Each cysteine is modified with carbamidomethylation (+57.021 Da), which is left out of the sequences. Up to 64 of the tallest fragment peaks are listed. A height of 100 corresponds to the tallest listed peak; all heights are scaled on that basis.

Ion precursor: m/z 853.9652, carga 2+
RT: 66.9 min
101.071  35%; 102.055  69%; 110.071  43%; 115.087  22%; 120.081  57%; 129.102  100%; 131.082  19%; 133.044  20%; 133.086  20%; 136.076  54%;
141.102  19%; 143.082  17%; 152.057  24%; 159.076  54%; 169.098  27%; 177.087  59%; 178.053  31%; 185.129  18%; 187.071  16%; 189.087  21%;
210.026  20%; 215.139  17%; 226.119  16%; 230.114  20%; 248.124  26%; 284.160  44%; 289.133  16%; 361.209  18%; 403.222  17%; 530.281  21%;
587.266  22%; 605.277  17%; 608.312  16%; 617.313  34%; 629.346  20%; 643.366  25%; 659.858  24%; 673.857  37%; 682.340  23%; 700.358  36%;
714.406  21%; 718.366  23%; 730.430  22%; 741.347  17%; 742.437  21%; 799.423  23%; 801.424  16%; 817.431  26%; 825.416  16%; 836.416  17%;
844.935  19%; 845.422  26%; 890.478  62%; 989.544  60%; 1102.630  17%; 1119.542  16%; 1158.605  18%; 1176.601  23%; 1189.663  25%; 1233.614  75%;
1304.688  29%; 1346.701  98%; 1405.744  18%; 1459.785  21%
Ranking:
  STLTDSLVCKAGIIASA - secure, 99%
PTMs: only the fixed ones
Backbone bonds with an ion: 12 of 16
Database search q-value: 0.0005
Species: Homo sapiens
Precursor neutral mass: 1705.916 Da
Peptide ends: one end was not made by the enzyme
Residues the ladder does not order: S1-T2, C9-A11, S16-A17
Ion assignments: 1346.70 [b13+], 1233.61 [b12+], 890.48 [y9+], 989.54 [y10+], 177.09 [y2+], 159.08 [y2-H2O+], 284.16 [b3-H2O+], 673.86 [b13++], 700.36 [b7-H2O+], 617.31 [b12++], 1304.69 [y13+], 817.43 [b8+], 248.12 [y3+], 1189.66 [y12+], 718.37 [b7+], 799.42 [b8-H2O+], 1176.60 [b11+], 587.27 [b6-H2O+], 1459.79 [b14+], 189.09 [b2+], 230.11 [y3-H2O+], 133.04 [immonium C(cam)], 185.13 [int(IA)], 361.21 [y4+], 1405.74 [y14+], 605.28 [b6+], 1102.63 [y11+], 215.14 [int(TL)], 403.22 [b4+], 608.31 [b12-H2O++], 289.13 [int(CK)]

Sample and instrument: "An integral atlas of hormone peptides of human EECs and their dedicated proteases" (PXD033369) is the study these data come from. Taxonomy: Homo sapiens. Recorded for this sample: genotype: PCSK1 and PCSK2 double knockout. Protease used: trypsin. Spectrometer: Orbitrap Exploris 480.